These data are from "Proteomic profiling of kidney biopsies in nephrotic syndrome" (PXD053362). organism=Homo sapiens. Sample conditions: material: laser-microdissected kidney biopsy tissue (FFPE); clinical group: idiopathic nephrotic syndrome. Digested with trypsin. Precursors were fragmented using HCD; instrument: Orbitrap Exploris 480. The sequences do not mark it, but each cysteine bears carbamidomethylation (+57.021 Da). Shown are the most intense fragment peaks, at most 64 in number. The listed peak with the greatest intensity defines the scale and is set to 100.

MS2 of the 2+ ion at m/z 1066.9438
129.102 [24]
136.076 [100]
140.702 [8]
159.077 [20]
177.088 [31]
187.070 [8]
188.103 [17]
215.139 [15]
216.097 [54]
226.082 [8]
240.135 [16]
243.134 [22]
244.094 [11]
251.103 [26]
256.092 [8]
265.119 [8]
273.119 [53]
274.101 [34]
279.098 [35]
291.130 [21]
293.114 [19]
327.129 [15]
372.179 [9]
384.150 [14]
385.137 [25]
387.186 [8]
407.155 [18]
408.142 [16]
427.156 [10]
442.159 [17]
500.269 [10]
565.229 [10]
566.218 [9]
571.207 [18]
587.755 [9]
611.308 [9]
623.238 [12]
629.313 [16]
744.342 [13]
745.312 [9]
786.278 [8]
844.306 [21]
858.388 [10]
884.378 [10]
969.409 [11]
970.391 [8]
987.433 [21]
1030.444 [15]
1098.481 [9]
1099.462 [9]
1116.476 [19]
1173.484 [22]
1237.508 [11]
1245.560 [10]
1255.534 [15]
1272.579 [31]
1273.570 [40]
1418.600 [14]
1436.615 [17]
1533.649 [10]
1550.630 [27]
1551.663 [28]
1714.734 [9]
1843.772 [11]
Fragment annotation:
* 177.088 = y2
* 291.130 = y3
* 243.134 = b2
* 372.179 = b3
* 500.269 = b4
* 629.313 = b5
* 744.342 = b6
* 858.388 = b7
* 987.433 = b8
* 1116.476 = b9
* 1173.484 = b10
* 1272.579 = b11
* 1550.630 = b13
* 159.077 = y2-18
* 273.119 = y3-18
* 274.101 = y3-17
* 565.229 = y5-18
* 566.218 = y5-17
* 844.306 = y7-17
* 611.308 = b5-18
* 969.409 = b8-18
* 970.391 = b8-17
* 1099.462 = b9-17
* 1255.534 = b11-17
* 1418.600 = b12-17
* 1533.649 = b13-17
* 215.139 = a2
* 187.070 = internal EG
* 188.103 = internal NT-28
* 216.097 = internal NT
* 226.082 = internal NE-18
* 244.094 = internal NE
* 251.103 = internal YD-28
* 265.119 = internal YE-28
* 279.098 = internal YD
* 293.114 = internal YE
* 387.186 = internal EEK
* 407.155 = internal YEN
* 408.142 = internal DYE
* 442.159 = internal YDY
* 571.207 = internal YDYE
* 136.076 = imm. Y
Peptide matches:
1. LEEKEDNEEGVYDYENTG: almost certain
Intensity explained: 73%
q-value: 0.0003
Source protein: Filaggrin (FLG, P20930)
Protein positions: 204-221
Taxon: Homo sapiens
Precursor neutral mass: 2131.873 Da
Peptide ends: one end was not made by the enzyme
Order not shown by the fragments: L1-E2, Y12-D13, Y14-E15, T17-G18